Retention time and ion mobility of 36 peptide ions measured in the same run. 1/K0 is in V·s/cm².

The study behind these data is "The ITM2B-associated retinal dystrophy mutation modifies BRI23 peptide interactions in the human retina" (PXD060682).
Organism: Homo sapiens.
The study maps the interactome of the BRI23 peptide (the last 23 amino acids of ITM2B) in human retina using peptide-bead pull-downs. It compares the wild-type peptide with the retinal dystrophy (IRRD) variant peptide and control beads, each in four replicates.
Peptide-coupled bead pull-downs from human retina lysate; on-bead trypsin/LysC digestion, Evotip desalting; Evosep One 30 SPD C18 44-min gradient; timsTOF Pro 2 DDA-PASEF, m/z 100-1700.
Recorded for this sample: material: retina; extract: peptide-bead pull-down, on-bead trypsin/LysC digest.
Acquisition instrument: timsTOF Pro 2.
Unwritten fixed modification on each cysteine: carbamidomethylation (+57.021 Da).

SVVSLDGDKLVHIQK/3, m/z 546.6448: 24.0 min, 1/K0 0.835
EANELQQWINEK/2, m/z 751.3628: 32.3 min, 1/K0 0.990
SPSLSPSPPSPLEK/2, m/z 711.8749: 21.5 min, 1/K0 0.949
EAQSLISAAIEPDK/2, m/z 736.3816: 29.3 min, 1/K0 1.006
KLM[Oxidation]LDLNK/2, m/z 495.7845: 17.2 min, 1/K0 0.809
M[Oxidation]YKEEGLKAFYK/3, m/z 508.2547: 17.6 min, 1/K0 0.836
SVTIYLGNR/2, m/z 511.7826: 22.6 min, 1/K0 0.846
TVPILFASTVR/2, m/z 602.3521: 35.7 min, 1/K0 0.925
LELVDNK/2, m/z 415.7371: 14.0 min, 1/K0 0.759
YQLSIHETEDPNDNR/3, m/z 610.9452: 17.2 min, 1/K0 0.804
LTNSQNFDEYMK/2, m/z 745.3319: 22.8 min, 1/K0 0.994
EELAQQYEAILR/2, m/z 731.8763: 33.0 min, 1/K0 0.995
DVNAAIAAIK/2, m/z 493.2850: 25.6 min, 1/K0 0.848
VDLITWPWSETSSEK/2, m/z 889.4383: 41.2 min, 1/K0 1.134
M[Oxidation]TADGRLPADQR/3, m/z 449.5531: 7.8 min, 1/K0 0.762
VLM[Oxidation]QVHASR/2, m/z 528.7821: 7.0 min, 1/K0 0.864
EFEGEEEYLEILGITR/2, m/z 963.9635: 42.3 min, 1/K0 1.124
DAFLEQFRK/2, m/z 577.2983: 25.9 min, 1/K0 0.878
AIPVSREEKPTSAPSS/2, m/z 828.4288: 9.9 min, 1/K0 1.077
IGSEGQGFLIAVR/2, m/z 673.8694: 32.9 min, 1/K0 0.949
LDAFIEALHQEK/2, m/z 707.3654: 30.0 min, 1/K0 1.036
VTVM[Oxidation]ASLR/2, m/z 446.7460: 13.4 min, 1/K0 0.767
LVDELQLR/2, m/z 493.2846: 24.4 min, 1/K0 0.822
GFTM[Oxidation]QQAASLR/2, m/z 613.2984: 15.0 min, 1/K0 0.896
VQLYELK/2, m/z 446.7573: 22.4 min, 1/K0 0.810
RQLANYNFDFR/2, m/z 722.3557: 26.0 min, 1/K0 0.994
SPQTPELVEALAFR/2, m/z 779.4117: 39.6 min, 1/K0 1.030
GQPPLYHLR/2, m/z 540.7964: 17.0 min, 1/K0 0.870
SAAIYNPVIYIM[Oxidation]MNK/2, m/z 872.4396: 42.1 min, 1/K0 1.123
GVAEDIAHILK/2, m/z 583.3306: 34.3 min, 1/K0 0.934
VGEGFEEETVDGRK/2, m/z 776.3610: 14.1 min, 1/K0 1.038
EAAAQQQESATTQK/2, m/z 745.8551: 5.1 min, 1/K0 0.978
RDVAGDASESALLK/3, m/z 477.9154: 16.2 min, 1/K0 0.809
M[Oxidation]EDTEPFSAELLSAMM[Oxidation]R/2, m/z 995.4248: 41.4 min, 1/K0 1.165
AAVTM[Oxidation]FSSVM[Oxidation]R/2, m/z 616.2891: 16.5 min, 1/K0 0.883
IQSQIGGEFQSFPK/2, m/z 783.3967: 28.9 min, 1/K0 1.016